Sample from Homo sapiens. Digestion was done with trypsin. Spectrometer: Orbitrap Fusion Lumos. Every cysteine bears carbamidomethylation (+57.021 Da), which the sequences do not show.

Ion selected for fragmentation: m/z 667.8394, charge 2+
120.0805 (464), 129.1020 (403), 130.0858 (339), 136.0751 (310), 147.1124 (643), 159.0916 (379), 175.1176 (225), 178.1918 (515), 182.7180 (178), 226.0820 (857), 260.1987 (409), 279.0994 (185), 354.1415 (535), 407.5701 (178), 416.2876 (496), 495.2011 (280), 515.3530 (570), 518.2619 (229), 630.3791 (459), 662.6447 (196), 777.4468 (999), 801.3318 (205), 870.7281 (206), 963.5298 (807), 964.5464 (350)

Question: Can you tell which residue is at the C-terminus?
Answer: Lysine, i.e. K.

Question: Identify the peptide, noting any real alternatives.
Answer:
* ENQWFDVGVIK (prob. 99%)

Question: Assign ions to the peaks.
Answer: 120.0805: immonium F, 129.1020: y1-H2O, 130.0858: y1-NH3, 147.1124: y1, 159.0916: immonium W, 226.0820: b2-H2O, 260.1987: y2, 354.1415: b3-H2O, 416.2876: y4, 515.3530: y5, 630.3791: y6, 777.4468: y7, 963.5298: y8

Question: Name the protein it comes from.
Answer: Host cell factor 1 (HCFC1, P51610), residues 1809 to 1819.

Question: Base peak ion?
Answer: The ion at m/z 777.4468 is y7, corresponding to the last 7 residues (FDVGVIK), charge 1+.

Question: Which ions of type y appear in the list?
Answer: y1, y2, y4, y5, y6, y7 and y8.

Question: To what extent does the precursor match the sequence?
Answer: The mass error is -1.8 ppm, as the calculated m/z is 667.8406.